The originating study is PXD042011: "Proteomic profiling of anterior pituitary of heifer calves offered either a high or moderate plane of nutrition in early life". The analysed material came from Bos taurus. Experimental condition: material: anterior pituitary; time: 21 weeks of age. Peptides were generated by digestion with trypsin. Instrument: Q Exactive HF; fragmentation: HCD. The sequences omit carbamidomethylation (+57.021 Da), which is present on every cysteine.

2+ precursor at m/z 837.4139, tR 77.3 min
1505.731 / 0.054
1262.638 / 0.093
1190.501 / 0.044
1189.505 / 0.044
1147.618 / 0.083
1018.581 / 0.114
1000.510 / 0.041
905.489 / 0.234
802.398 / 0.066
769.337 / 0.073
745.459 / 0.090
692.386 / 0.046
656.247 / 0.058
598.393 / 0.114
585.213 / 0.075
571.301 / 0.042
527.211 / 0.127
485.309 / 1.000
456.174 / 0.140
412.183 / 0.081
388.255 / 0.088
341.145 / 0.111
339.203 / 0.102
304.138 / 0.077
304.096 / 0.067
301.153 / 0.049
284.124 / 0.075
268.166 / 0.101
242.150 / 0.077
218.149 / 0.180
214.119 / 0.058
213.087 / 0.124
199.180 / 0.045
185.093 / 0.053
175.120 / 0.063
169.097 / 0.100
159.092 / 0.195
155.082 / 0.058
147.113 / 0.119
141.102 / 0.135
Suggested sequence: FYSEELSALQKACK
Estimated confidence: 90%
Molecular formula: C74H116N18O24S; Monoisotopic mass: 1672.8131 Da; Precursor error: +0.1 ppm; Bond coverage: 4 of 13; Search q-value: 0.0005
Identified fragments: {"y1+": 147.113, "b4+": 527.211, "b5+": 656.247, "b6+": 769.337, "y8+": 905.489, "y9+": 1018.581, "y10+": 1147.618}